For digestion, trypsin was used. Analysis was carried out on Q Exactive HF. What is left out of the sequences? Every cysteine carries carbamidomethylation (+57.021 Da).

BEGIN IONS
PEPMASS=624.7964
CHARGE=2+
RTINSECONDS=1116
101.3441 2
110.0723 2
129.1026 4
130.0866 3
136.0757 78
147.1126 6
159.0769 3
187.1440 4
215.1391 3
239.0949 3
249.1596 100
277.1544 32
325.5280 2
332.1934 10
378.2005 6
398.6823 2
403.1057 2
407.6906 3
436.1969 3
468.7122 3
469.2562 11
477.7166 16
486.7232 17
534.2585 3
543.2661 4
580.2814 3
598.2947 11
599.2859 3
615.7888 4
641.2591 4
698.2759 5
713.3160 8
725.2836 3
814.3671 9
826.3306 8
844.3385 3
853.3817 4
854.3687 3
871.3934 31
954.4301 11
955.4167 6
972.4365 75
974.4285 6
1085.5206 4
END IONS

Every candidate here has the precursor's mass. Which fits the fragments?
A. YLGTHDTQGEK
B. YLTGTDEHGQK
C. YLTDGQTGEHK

Option B, YLTGTDEHGQK. Matched fragment ions of the b and y series: 8 for A, 16 for B and 9 for C.

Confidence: 0.99
Assigned peaks: 110.0723 imm H, 129.1026 y1-H2O, 130.0866 y1-NH3, 136.0757 imm Y, 147.1126 y1, 159.0769 internal TG, 187.1440 internal LT-CO, 215.1391 internal LT, 249.1596 a2, 277.1544 b2, 332.1934 y3, 378.2005 b3, 398.6823 y7-H2O++, 407.6906 y7++, 436.1969 y8++, 469.2562 y4, 477.7166 y9-H2O++, 486.7232 y9++, 534.2585 y10-H2O++, 543.2661 y10++, 580.2814 y5-H2O, 598.2947 y5, 615.7888 precursor-H2O++, 713.3160 y6, 814.3671 y7, 853.3817 y8-H2O, 854.3687 y8-NH3, 871.3934 y8, 954.4301 y9-H2O, 955.4167 y9-NH3, 972.4365 y9, 974.4285 b9, 1085.5206 y10